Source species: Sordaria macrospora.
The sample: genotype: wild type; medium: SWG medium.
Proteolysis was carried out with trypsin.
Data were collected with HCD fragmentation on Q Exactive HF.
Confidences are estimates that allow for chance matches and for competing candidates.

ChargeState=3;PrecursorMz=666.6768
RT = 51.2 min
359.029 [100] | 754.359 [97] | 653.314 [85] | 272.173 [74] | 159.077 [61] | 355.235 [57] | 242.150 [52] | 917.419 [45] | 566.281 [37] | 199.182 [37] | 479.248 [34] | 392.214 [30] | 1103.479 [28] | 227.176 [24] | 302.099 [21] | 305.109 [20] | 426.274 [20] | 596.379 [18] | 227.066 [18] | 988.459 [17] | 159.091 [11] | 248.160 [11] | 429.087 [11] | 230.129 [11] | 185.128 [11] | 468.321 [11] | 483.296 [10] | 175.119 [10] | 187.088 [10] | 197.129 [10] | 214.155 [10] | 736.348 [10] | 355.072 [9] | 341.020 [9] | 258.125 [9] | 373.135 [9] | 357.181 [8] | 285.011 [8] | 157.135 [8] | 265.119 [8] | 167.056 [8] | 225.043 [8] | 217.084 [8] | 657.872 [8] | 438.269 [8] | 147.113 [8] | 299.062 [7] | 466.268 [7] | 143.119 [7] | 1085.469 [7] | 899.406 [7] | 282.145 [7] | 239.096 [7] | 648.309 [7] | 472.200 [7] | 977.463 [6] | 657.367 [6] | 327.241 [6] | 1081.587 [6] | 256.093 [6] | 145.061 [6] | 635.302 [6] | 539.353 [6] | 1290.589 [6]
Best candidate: no confident match
Observed mass: 1997.009 Da